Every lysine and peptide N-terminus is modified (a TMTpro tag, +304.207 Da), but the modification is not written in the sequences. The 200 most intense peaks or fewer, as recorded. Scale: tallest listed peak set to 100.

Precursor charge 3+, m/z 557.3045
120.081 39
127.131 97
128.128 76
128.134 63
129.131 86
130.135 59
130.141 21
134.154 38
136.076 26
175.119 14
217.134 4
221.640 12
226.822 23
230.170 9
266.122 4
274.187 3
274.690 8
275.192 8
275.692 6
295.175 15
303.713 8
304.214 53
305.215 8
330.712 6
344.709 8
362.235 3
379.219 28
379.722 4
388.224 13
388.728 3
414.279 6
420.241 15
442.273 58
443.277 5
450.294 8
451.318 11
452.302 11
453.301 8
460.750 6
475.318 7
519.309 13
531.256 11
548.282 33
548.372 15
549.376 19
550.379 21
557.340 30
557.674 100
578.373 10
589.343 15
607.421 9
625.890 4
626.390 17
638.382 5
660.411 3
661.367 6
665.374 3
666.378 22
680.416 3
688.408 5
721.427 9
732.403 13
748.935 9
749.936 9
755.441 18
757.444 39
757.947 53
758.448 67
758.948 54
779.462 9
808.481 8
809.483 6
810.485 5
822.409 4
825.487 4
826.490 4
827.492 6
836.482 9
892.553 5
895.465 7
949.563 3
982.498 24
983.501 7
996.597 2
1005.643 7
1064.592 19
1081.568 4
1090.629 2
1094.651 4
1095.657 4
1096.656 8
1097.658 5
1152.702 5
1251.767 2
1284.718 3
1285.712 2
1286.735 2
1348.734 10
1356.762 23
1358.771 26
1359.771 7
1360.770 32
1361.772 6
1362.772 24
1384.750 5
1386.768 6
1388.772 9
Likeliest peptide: HFVSYAIPFER (confident, 99%)
Mods: only the fixed ones
Elemental formula: C74[13C]7H117N17[15N]2O19
Theoretical neutral mass: 1668.8949 Da
Mass error: -1.9 ppm
Matched intensity: 45%
Protein match: Putative tRNA/rRNA methyltransferase (trmH, Q6MMA4)
Residues: 71-81
Precursor neutral mass: 1668.892 Da
Identified fragments: [(120.081, "imm. F"), (127.131, "reporter"), (128.128, "reporter"), (128.134, "reporter"), (129.131, "reporter"), (130.135, "reporter"), (130.141, "reporter"), (134.154, "reporter"), (136.076, "imm. Y"), (175.119, "y1"), (221.640, "b1++"), (295.175, "b2++"), (305.215, "tag ion"), (344.709, "b3++"), (379.219, "b4-H2O++"), (379.722, "b4-H2O++ isotope"), (388.224, "b4++"), (388.728, "b4++ isotope"), (414.279, "a1"), (442.273, "b1"), (443.277, "b1 isotope"), (460.750, "b5-H2O++"), (531.256, "y4-NH3"), (548.282, "y4"), (589.343, "b2"), (660.411, "a3"), (661.367, "y5"), (688.408, "b3"), (732.403, "y6"), (895.465, "y7"), (982.498, "y8"), (983.501, "y8 isotope"), (1081.568, "y9"), (1348.734, "b9-H2O")]
Likely co-fragmented peptide: DVFLGLDKR, charge 3, m/z 557.67; its peaks: b2 519.309, y2 607.421, b3 666.378, b4 779.462, b5 836.482, y5 892.553, b6 949.563, y6 1005.643, b7 1064.592, y7 1152.702, y8 1251.767

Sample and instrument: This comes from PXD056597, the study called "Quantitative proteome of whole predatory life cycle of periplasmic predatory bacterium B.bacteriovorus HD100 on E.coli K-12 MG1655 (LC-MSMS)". The sample material stems from Bdellovibrio bacteriovorus HD100. The sample: strain: HD100 and K-12 MG1655; material: cell pellet; genotype: wild type; medium: Ca/HEPES buffer. For digestion, trypsin was used. The instrument in this experiment was Orbitrap Fusion Lumos.